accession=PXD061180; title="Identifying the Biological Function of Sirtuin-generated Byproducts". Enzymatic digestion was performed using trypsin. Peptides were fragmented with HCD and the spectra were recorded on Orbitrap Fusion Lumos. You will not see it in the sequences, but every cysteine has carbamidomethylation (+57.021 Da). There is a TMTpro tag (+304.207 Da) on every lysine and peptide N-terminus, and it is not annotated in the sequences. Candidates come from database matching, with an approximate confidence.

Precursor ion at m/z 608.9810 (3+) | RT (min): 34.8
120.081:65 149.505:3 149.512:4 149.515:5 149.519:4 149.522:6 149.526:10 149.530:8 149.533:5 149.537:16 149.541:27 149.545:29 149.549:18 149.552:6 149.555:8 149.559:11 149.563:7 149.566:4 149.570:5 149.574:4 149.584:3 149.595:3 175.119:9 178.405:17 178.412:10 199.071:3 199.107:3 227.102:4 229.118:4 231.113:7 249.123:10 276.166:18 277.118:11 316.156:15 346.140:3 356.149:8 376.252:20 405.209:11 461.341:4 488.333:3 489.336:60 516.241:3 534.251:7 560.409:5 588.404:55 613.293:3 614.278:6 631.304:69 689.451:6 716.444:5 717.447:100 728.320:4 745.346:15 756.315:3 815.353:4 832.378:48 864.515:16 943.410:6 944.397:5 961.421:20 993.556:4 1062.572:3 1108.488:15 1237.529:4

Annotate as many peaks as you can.
175.12 y_1 +R; 276.17 y_2 +T; 405.21 y_3 +E; 534.25 y_4 +E; 631.30 y_5 +P; 316.16 y_5²⁺; 745.35 y_6 +N; 832.38 y_7 +S; 961.42 y_8 +E; 1108.49 y_9 +F; 1237.53 y_10 +E; 376.25 b_1 +A; 489.34 b_2 +L; 588.40 b_3 +V; 717.45 b_4 +E; 864.52 b_5 +F; 993.56 b_6 +E; 516.24 y_4-H2O; 613.29 y_5-H2O; 614.28 y_5-NH3; 728.32 y_6-NH3; 815.35 y_7-NH3; 943.41 y_8-H2O; 944.40 y_8-NH3; 1062.57 b_7-H2O; 461.34 a_2; 560.41 a_3; 689.45 a_4; 199.11 internal PE-CO; 227.10 internal PE; 229.12 internal VE; 249.12 internal EF-CO; 277.12 internal EF; 120.08 F immonium

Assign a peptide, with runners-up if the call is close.
ALVEFESNPEETR 99%

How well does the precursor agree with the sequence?
The computed m/z is 608.9815; the error is therefore -0.8 ppm.

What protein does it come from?
Coiled-coil domain-containing protein 86 (CCDC86, Q9H6F5), residues 31 to 43.